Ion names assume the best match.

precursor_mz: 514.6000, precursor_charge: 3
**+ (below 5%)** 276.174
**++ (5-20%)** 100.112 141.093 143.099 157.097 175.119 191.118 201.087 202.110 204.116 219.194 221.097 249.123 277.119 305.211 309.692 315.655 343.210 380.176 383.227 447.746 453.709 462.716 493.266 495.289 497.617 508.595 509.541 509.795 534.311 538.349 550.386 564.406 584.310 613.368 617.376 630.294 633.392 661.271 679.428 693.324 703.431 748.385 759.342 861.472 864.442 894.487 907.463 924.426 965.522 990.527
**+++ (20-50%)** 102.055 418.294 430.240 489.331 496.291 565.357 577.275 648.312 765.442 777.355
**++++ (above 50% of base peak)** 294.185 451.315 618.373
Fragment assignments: 102.055 is Imm-E; 175.119 is y1; 201.087 is int. AE; 249.123 is int. EF-CO; 277.119 is int. EF; 305.211 is intact tag; 315.655 is y6-H2O 2+; 343.210 is y3; 380.176 is y7-H2O 2+; 418.294 is b1; 430.240 is y4; 453.709 is y8-H2O 2+; 462.716 is y8 2+; 489.331 is b2; 493.266 is prec-CH4SO 3+; 508.595 is prec-H2O 3+; 577.275 is y5; 584.310 is y6-CH4SO; 618.373 is b3; 630.294 is y6-H2O; 648.312 is y6; 759.342 is y7-H2O; 765.442 is b4; 777.355 is y7; 894.487 is b5; 924.426 is y8; 965.522 is b6
Best hit: [+304.2054]-LAEFEAM[+15.9949]SPAR
P(correct): 0.99
Modifications: an iTRAQ 8-plex tag on the N-terminus and oxidation on M7; Elemental formula: C60[13C]7H108N17[15N]O21S; Monoisotopic mass: 1540.7862 Da; Bond coverage: 9 of 10; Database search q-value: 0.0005; Source protein: Molybdate-anion transporter (PHATRDRAFT_42677, B7FP54); Neutral mass: 1540.778 Da

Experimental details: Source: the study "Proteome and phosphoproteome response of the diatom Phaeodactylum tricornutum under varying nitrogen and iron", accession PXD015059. The sample was taken from Phaeodactylum tricornutum. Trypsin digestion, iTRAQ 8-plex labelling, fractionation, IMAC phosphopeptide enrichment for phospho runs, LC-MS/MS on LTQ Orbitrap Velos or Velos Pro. Sample details: material: cells. The protease here was trypsin. Instrument for these spectra: LTQ Orbitrap Velos.